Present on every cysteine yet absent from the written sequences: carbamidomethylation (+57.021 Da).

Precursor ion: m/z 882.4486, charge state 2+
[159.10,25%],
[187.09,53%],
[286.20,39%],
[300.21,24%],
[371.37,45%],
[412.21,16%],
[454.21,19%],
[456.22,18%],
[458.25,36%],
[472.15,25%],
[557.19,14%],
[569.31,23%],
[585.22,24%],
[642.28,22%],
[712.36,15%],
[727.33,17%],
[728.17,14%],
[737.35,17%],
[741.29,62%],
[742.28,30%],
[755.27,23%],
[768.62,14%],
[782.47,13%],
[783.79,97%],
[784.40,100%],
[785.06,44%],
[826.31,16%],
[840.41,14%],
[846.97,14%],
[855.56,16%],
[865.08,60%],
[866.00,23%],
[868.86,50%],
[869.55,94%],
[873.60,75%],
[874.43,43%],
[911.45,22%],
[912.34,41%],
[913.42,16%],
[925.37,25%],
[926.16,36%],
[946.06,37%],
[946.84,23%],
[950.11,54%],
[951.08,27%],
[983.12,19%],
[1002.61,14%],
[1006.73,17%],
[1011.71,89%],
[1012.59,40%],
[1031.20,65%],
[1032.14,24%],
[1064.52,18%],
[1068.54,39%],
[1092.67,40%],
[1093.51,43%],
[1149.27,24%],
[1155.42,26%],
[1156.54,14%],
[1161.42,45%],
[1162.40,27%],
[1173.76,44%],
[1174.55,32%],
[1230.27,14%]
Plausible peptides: no peptide assigned
Neutral mass: 1762.883 Da

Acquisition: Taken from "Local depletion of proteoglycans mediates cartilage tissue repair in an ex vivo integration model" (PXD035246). Derived from Sus scrofa domesticus. Porcine articular cartilage explants were injured (cut) or left uninjured and cultured to study how damaged cartilage surfaces integrate. Newly synthesized proteins were labelled by pulsed SILAC (heavy arginine and lysine for 7 days after a light pre-culture) and the integration tissue was analysed by proteomics. Recorded for this sample: material: articular cartilage explant; medium: SILAC DMEM with 10% dialyzed FBS, heavy arginine and lysine. Proteins were digested with trypsin. Mass spectrometer Orbitrap Fusion Lumos, fragmentation HCD. Low-resolution MS/MS; allow 0.5 m/z on fragment masses.